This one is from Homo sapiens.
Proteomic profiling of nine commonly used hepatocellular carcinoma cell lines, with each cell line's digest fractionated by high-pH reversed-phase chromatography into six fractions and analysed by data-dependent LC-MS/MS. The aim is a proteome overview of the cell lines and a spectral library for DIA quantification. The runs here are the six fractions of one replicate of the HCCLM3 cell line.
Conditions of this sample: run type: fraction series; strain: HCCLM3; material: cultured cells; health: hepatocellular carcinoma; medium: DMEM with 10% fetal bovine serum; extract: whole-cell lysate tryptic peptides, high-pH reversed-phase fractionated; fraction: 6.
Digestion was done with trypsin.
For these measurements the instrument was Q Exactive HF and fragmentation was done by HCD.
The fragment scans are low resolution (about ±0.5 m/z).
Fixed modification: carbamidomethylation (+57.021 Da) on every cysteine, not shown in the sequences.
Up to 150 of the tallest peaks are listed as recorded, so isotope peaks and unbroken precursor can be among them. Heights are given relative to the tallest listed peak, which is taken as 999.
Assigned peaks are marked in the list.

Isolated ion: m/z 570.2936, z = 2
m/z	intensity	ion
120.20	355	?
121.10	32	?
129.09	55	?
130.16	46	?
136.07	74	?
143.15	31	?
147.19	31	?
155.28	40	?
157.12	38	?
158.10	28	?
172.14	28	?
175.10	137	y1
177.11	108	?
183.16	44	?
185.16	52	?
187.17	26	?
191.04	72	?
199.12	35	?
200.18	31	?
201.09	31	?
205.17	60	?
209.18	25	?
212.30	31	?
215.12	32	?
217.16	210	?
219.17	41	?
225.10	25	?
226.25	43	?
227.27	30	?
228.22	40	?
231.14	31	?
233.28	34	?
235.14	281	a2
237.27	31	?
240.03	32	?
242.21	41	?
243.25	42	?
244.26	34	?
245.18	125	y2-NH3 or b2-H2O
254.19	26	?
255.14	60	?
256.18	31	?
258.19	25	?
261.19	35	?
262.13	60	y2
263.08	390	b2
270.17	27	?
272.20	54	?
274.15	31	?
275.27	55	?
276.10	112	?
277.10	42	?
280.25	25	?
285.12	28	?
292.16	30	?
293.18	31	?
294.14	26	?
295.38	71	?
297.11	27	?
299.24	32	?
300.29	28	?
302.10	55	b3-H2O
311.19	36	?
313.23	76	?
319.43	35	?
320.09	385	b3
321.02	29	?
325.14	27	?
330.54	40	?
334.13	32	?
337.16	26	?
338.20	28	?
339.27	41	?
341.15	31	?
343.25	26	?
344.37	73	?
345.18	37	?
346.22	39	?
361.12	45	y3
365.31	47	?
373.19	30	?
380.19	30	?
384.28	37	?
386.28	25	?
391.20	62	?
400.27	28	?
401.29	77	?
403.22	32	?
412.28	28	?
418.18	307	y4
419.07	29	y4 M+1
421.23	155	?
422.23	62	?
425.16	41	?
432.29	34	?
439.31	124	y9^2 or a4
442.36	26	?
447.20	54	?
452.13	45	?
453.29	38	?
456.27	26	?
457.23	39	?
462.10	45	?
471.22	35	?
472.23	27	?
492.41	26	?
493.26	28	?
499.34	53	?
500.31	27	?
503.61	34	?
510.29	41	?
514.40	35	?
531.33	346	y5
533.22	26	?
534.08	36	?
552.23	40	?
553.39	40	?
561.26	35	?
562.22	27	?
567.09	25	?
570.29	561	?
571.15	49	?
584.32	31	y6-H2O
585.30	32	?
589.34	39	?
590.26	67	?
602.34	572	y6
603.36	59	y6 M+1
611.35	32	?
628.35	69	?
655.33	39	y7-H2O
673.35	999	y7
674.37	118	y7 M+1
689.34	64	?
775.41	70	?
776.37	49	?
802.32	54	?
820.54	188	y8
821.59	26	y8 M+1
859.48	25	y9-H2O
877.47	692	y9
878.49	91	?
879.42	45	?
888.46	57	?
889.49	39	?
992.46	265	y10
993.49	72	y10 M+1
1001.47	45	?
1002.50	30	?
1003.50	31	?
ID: FDGFAALGVSR
Est. probability: 99%
Mods: none | Elemental formula: C52H78N14O15 | Monoisotopic mass: 1138.5771 Da | Mass error: -3.9 ppm | Matched intensity: 46% | Bonds covered: 10 of 10 | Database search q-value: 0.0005 | Observed mass: 1138.573 Da | Specificity: one end was not made by the enzyme